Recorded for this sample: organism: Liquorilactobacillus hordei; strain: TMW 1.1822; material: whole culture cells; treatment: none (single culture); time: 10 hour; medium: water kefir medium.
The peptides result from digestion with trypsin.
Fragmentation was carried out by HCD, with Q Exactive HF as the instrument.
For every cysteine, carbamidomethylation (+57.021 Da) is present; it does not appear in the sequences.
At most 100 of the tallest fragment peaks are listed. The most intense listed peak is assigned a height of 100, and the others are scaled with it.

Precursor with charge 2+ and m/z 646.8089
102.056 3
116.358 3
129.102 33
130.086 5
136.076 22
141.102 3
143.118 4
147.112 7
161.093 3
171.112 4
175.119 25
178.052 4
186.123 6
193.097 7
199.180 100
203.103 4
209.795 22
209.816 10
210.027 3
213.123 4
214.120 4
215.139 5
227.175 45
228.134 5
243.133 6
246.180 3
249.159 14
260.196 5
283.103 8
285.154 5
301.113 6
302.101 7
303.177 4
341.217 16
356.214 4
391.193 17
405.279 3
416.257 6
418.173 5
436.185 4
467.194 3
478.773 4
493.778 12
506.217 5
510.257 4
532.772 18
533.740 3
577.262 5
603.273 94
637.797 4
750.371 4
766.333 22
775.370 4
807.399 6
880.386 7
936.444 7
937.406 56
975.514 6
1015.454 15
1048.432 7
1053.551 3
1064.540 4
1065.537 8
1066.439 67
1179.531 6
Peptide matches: {"LLEGNYPDTDR": 0.99}
Modifications: none
Matched intensity: 63%
Bonds covered: 9 of 10
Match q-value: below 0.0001
Protein match: Beta sliding clamp (BSQ49_00005, A0A3S6QR74)
Taxon: Liquorilactobacillus hordei
Residues whose order the peaks leave open: T9-D10
Fragment ions:
* 199.180 = a2
* 603.273 = y5
* 1066.439 = y9
* 937.406 = y8
* 227.175 = b2
* 175.119 = y1
* 766.333 = y6
* 136.076 = imm. Y
* 391.193 = y3
* 283.103 = int(EGN-H2O)
* 880.386 = y7
* 1048.432 = y9-H2O
* 1179.531 = y10
* 243.133 = int(LE)
* 301.113 = int(EGN)
* 506.217 = y4
* 215.139 = int(LE-CO)
* 510.257 = b5-NH3
* 356.214 = b3
* 637.797 = prec-H2O(2+)
* 102.056 = imm. E